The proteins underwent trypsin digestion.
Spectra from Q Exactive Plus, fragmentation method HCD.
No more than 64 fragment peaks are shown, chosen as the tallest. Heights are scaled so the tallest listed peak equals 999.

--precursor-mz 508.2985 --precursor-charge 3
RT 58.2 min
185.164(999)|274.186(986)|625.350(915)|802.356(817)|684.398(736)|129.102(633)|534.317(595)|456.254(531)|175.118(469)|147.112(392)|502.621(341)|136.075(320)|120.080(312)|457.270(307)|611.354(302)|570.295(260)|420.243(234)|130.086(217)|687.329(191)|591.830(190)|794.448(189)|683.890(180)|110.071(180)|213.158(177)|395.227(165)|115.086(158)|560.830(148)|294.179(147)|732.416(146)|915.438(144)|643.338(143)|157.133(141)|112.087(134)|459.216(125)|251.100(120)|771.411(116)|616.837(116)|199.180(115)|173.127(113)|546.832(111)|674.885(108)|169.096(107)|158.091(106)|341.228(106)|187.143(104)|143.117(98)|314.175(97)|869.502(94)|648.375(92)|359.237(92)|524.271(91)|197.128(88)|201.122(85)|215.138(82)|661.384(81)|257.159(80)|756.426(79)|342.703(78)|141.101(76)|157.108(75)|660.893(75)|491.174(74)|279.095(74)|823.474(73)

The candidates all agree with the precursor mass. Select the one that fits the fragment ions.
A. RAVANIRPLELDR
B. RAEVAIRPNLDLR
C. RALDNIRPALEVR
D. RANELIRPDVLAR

Answer: C
Matches among the b and y ions: 5 for A, 7 for B, 16 for C and 5 for D.

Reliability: 99%
Fragment assignments:
- Imm-R-NH3, 112.087
- internal-PA-CO, 141.101
- y1-H2O, 157.108
- y1-NH3, 158.091
- internal-PA, 169.096
- y1, 175.118
- y2-NH3, 257.159
- y2, 274.186
- y5 2+, 294.179
- b3, 341.228
- y6 2+, 342.703
- b7 2+, 420.243
- b4, 456.254
- precursor-NH3 3+, 502.621
- y9 2+, 534.317
- b10 2+, 560.830
- b5, 570.295
- y10 2+, 591.830
- b11-NH3 2+, 616.837
- b11 2+, 625.350
- y11 2+, 648.375
- b12 2+, 674.885
- y12 2+, 683.890
- y6, 684.398
- y7-NH3, 823.474